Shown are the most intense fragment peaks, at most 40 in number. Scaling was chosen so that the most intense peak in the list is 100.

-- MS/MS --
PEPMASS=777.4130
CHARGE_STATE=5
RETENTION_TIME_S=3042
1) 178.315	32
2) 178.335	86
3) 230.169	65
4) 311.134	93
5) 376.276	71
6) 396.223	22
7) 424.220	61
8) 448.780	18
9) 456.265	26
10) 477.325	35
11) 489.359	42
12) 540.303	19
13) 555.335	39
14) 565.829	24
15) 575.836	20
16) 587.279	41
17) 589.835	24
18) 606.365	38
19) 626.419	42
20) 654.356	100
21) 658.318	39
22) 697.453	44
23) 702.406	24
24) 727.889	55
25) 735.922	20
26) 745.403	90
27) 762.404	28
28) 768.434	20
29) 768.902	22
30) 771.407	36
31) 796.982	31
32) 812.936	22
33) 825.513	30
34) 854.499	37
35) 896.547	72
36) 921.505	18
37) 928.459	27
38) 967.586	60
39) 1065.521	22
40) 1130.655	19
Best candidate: (tmt)-TK(tmt)SC(cam)SGVEFSTSGSSNTDTGK(tmt)VTGTLETK(tmt) (0.90)
Elemental formula: C152[13C]16H280N38[15N]4O59S | Monoisotopic mass: 3882.0340 Da | Precursor mass error: -1.4 ppm | Backbone bonds with an ion: 10 of 28 | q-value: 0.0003 | Species: Homo sapiens | Observed mass: 3882.029 Da
Ions assigned: {"376.276": "y(1)", "477.325": "y(2)", "606.365": "y(3)", "796.982": "y(11)^2+", "854.499": "y(12)^2+", "540.303": "b(6)^2+", "589.835": "b(7)^2+", "654.356": "b(8)^2+", "727.889": "b(9)^2+", "771.407": "b(10)^2+", "762.404": "b(10)-H2O^2+", "928.459": "b(14)-H2O^2+", "230.169": "tag ion"}

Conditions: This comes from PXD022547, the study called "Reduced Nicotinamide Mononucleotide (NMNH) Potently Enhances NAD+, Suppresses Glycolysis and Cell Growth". Biological source: Homo sapiens. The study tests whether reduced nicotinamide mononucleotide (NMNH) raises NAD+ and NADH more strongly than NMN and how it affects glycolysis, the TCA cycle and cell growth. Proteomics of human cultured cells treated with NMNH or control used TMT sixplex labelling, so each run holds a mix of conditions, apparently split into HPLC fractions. Recorded for this sample: material: cultured cells. Proteolysis: trypsin. Setup: Orbitrap Fusion Lumos, HCD.